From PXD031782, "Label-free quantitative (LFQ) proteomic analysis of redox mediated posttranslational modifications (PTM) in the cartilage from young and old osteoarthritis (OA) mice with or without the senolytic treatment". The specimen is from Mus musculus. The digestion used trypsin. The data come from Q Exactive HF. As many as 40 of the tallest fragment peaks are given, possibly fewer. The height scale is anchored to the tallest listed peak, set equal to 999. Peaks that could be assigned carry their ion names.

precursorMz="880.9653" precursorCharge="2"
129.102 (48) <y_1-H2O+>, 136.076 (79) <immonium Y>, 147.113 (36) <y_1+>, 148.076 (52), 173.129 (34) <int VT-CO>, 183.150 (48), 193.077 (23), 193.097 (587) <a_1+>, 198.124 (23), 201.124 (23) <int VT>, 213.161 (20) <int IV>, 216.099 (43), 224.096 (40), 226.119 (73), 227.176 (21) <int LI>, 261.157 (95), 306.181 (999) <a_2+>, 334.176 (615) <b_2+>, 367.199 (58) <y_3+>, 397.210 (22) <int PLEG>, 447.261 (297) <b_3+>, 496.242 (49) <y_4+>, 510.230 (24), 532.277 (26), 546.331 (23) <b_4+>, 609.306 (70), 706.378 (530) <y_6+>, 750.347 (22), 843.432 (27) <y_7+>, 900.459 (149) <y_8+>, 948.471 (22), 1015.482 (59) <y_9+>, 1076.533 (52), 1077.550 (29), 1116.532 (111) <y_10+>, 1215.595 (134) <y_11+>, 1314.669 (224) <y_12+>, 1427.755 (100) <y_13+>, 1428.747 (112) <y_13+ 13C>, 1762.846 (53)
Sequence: [Carbamidomethyl]-YLIVVTDGHPLEGYK
Probability correct: 70%
Observed mass: 1759.916 Da